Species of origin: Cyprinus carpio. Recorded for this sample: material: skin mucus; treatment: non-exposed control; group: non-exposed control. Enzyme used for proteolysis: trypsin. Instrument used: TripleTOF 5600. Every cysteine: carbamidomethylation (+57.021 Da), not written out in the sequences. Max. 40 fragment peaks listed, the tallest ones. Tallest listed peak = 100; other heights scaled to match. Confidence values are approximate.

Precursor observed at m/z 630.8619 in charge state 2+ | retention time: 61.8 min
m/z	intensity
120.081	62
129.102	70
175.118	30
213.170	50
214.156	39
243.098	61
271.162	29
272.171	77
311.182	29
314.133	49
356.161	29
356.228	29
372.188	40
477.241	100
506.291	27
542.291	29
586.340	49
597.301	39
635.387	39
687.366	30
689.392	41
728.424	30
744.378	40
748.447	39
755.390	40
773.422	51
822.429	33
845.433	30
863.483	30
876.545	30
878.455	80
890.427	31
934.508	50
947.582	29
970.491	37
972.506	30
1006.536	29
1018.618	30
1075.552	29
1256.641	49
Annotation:
m/z 748.447: y6
m/z 876.545: y7 +K
m/z 947.582: y8 +A
m/z 1018.618: y9 +A
m/z 243.098: b2 +[Acetyl]-AE
m/z 314.133: b3 +A
m/z 755.390: b7
m/z 129.102: y1-18
m/z 120.081: imm(F)
First choice: [Acetyl]-AEAAKIELFVK, confident, 99%
Matched intensity: 25%
Cleavages seen: 5 of 10
Measured neutral mass: 1259.709 Da